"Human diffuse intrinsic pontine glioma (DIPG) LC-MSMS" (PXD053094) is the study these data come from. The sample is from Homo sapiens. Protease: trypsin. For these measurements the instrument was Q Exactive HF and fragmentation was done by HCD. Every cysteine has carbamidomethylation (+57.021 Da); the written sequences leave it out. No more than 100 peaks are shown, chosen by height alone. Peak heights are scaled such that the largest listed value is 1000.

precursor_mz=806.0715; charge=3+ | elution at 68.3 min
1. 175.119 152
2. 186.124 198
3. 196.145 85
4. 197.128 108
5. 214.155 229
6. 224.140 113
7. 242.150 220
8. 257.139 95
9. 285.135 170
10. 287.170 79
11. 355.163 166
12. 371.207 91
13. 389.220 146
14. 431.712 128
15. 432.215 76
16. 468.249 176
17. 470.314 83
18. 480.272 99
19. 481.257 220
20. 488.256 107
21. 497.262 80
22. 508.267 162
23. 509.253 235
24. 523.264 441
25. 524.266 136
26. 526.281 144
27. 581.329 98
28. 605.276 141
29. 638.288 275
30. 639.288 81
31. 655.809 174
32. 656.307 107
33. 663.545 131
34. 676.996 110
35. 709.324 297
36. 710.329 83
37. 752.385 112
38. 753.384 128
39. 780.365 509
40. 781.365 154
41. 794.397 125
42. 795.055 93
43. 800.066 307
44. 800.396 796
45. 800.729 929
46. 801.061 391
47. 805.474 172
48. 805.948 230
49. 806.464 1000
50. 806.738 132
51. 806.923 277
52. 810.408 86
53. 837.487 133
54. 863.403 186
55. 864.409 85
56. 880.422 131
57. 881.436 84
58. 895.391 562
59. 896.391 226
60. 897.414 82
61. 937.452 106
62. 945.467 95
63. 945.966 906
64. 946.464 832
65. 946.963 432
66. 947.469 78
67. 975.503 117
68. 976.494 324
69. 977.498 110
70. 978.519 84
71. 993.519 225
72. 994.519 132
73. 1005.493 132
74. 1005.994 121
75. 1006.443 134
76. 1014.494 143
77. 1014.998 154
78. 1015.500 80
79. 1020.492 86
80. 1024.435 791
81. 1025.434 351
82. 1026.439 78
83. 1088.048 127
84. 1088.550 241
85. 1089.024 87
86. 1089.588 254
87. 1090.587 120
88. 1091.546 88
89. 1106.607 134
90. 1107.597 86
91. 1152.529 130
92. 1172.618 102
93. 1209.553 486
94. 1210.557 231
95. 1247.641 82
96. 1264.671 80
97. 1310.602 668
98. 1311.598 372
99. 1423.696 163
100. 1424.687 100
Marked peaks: [(175.12, "y1+"), (186.12, "int. GK"), (214.16, "a2+"), (224.14, "b2-H2O+"), (242.15, "b2+"), (257.14, "int. FH-CO"), (285.14, "int. FH"), (287.17, "int. TGK"), (355.16, "y6++"), (371.21, "b3-H2O+"), (389.22, "b3+"), (431.71, "b7-H2O++"), (432.22, "b7-H2O++ 13C"), (468.25, "int. PEQL"), (488.26, "b8-H2O++"), (497.26, "b8++"), (508.27, "b4-H2O+"), (509.25, "b4-NH3+"), (523.26, "y4+"), (524.27, "y4+ 13C"), (526.28, "b4+"), (581.33, "int. PEQLI"), (605.28, "y11++"), (638.29, "y5+"), (639.29, "y5+ 13C"), (655.81, "y12++"), (656.31, "y12++ 13C"), (709.32, "y6+"), (710.33, "y6+ 13C"), (752.39, "b6+"), (780.37, "y7+"), (781.37, "y7+ 13C"), (800.07, "precursor-H2O+++"), (800.40, "precursor-NH3+++"), (800.73, "precursor-NH3+++ 13C"), (801.06, "precursor-NH3+++ 13C2"), (810.41, "b14-NH3++"), (863.40, "b7-NH3+"), (864.41, "b7-NH3+ 13C"), (880.42, "b7+"), (895.39, "y8+"), (896.39, "y8+ 13C"), (937.45, "y17-NH3++"), (945.97, "y17++"), (946.46, "y17++ 13C"), (946.96, "y17++ 13C2"), (947.47, "y17++ 13C3"), (975.50, "b8-H2O+"), (976.49, "b8-NH3+"), (977.50, "b8-NH3+ 13C"), (993.52, "b8+"), (994.52, "b8+ 13C"), (1005.49, "y18-H2O++"), (1005.99, "y18-H2O++ 13C"), (1014.49, "y18++"), (1015.00, "y18++ 13C"), (1015.50, "y18++ 13C2"), (1024.44, "y9+"), (1025.43, "y9+ 13C"), (1026.44, "y9+ 13C2"), (1089.59, "b9-NH3+"), (1090.59, "b9-NH3+ 13C"), (1106.61, "b9+"), (1152.53, "y10+"), (1209.55, "y11+"), (1210.56, "y11+ 13C"), (1247.64, "b11-NH3+"), (1264.67, "b11+"), (1310.60, "y12+"), (1311.60, "y12+ 13C"), (1423.70, "y13+"), (1424.69, "y13+ 13C")]
Sequence: QLFHPEQLITGKEDAAS[Formyl]NYAR - 0.90
PTMs: formylation on S17
Molecular formula: C106H162N30O35
Theoretical neutral mass: 2415.1819 Da
Precursor error: +4.5 ppm
Backbone bonds with an ion: 16 of 20
Taxon: Homo sapiens
Measured neutral mass: 2415.193 Da